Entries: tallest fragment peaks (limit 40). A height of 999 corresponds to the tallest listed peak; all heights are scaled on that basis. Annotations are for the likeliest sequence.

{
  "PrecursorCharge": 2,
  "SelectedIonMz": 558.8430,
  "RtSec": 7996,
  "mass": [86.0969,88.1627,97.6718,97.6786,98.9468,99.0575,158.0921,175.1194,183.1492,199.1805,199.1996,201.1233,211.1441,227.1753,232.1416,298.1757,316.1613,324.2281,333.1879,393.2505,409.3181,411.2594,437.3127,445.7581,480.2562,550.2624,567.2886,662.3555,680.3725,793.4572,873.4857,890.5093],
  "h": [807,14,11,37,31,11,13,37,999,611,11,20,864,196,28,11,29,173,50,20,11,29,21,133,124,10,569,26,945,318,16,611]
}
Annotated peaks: 183.1492 -> LP-CO internal, 680.3725 -> y6, 211.1441 -> LP internal, 86.0969 -> L/I immonium, 890.5093 -> y8, 199.1805 -> a2, 567.2886 -> y5, 793.4572 -> y7, 227.1753 -> b2, 324.2281 -> b3, 445.7581 -> y8++, 480.2562 -> y4, 333.1879 -> y3, 175.1194 -> y1, 316.1613 -> y3-NH3, 411.2594 -> PLLS internal, 232.1416 -> y2, 662.3555 -> y6-H2O, 437.3127 -> b4, 201.1233 -> LS internal, 873.4857 -> y8-NH3, 158.0921 -> y1-NH3, 409.3181 -> a4, 550.2624 -> y5-NH3
Top candidate: LLPLLSFTGR (almost certain)
Formula: C53H89N13O13 | Calculated monoisotopic mass: 1115.6703 Da | Precursor error: +1.0 ppm | Matched intensity: 98% | Cleavages seen: 8 of 9 | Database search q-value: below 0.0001 | Protein match: Uncharacterized protein (LtaPh_3408100, A0A640KRK2) | Measured neutral mass: 1115.671 Da | Residues the ladder does not order: none

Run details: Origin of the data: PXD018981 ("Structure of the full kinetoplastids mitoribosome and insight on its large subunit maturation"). Organisms in this study: Leishmania tarentolae and Trypanosoma cruzi cruzi. Enzyme used for proteolysis: trypsin. The measurements used Q Exactive as the mass spectrometer and HCD for fragmentation.